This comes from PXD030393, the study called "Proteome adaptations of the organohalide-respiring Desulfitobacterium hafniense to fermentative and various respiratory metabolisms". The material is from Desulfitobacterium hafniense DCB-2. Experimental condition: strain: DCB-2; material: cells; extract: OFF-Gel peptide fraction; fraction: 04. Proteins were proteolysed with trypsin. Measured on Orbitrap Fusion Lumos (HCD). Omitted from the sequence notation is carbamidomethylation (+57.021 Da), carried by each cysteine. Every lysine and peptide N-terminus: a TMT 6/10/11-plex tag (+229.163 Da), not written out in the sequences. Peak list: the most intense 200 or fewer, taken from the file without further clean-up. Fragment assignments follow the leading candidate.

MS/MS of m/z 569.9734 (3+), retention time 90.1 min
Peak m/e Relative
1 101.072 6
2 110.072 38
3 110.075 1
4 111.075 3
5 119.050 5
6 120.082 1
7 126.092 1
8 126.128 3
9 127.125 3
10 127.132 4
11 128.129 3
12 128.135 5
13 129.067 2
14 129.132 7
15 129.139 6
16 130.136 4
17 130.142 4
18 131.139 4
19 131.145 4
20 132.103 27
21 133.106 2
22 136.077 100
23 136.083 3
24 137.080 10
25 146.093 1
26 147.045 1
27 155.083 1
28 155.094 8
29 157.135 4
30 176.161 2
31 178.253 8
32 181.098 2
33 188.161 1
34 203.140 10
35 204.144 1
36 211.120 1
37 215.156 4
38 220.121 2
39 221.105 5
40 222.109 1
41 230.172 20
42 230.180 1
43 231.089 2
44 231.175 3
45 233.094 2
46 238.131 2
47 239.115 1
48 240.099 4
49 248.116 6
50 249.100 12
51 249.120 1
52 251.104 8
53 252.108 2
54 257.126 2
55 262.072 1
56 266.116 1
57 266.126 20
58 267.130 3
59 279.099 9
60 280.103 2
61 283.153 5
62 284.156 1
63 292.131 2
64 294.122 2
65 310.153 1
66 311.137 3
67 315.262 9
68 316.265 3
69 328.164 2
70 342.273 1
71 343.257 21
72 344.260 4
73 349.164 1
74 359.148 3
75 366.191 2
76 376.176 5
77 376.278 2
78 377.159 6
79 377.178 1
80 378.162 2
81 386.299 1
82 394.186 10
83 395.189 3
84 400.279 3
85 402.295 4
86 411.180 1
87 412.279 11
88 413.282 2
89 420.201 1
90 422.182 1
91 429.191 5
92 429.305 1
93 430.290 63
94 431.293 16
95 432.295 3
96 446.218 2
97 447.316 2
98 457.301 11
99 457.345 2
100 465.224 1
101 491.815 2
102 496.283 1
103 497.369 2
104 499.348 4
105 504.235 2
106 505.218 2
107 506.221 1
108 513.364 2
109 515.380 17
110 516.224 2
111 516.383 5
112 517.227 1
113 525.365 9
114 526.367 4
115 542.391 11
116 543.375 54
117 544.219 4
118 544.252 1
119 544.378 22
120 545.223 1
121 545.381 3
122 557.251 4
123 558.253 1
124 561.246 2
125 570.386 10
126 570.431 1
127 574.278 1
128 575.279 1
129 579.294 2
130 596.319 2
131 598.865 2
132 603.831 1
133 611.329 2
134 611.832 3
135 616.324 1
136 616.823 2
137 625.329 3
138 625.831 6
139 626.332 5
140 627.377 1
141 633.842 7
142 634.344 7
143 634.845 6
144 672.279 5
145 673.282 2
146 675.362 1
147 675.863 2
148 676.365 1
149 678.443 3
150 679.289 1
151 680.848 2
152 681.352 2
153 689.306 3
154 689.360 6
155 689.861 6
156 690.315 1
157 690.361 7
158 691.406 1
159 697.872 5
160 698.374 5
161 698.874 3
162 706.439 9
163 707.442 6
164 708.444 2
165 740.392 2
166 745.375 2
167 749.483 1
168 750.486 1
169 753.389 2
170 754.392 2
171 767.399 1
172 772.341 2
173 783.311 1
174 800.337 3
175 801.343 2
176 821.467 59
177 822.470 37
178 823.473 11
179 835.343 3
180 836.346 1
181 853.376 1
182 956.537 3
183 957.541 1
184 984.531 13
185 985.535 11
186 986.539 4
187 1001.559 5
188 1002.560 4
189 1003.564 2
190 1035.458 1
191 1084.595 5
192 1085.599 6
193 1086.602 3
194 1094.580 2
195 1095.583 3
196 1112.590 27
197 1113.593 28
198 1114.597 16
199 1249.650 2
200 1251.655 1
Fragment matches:
* 132.103 = y_1 +L
* 203.140 = y_2 +A
* 596.319 = y_5 +HQQ
* 343.257 = b_1 +I
* 430.290 = b_2 +S
* 543.375 = b_3 +I
* 706.439 = b_4 +Y
* 821.467 = b_5 +D
* 984.531 = b_6 +Y
* 1112.590 = b_7 +Q
* 1249.650 = b_8 +H
* 625.329 = b_8++
* 689.360 = b_9++ +Q
* 753.389 = b_10++ +Q
* 579.294 = y_5-NH3
* 412.279 = b_2-H2O
* 525.365 = b_3-H2O
* 1094.580 = b_7-H2O
* 616.324 = b_8-H2O++
* 680.848 = b_9-NH3++
* 315.262 = a_1
* 402.295 = a_2
* 515.380 = a_3
* 678.443 = a_4
* 956.537 = a_6
* 1084.595 = a_7
* 238.131 = internal QH-CO
* 251.104 = internal YD-CO
* 257.126 = internal QQ
* 266.126 = internal QH
* 279.099 = internal YD
* 292.131 = internal YQ
* 328.164 = internal QQA
* 394.186 = internal QHQ
* 429.191 = internal YQH
* 465.224 = internal HQQA
* 544.219 = internal DYQH
* 557.251 = internal YQHQ
* 101.072 = imm Q
* 110.072 = imm H
* 136.077 = imm Y
* 230.172 = cleaved tag
* 126.128 = reporter ion
* 127.125 = reporter ion
* 127.132 = reporter ion
* 128.129 = reporter ion
* 128.135 = reporter ion
* 129.132 = reporter ion
* 129.139 = reporter ion
* 130.136 = reporter ion
* 130.142 = reporter ion
* 131.139 = reporter ion
* 131.145 = reporter ion
* 111.075 = imm H iso1
* 133.106 = y_1 iso1
* 137.080 = imm Y iso1
* 204.144 = y_2 iso1
* 231.175 = cleaved tag iso1
* 252.108 = internal YD-CO iso1
* 267.130 = internal QH iso1
* 280.103 = internal YD iso1
* 316.265 = a_1 iso1
* 344.260 = b_1 iso1
* 395.189 = internal QHQ iso1
* 413.282 = b_2-H2O iso1
* 431.293 = b_2 iso1
* 432.295 = b_2 iso2
* 516.383 = a_3 iso1
* 526.367 = b_3-H2O iso1
* 544.378 = b_3 iso1
* 545.223 = internal DYQH iso1
* 545.381 = b_3 iso2
* 558.253 = internal YQHQ iso1
* 681.352 = b_9-NH3++ iso1
* 689.861 = b_9++ iso1
* 690.361 = b_9++ iso2
* 707.442 = b_4 iso1
* 708.444 = b_4 iso2
* 822.470 = b_5 iso1
* 823.473 = b_5 iso2
* 957.541 = a_6 iso1
* 985.535 = b_6 iso1
* 986.539 = b_6 iso2
* 1085.599 = a_7 iso1
* 1086.602 = a_7 iso2
* 1113.593 = b_7 iso1
* 1114.597 = b_7 iso2
Possible peptides:
1. ISIYDYQHQQAL, 99%
Calculated mass: 1706.8831 Da | Bonds covered: 11 of 11 | Protein: Outer membrane efflux protein (Dhaf_4479, B8FWI2) | Specificity: one end was not made by the enzyme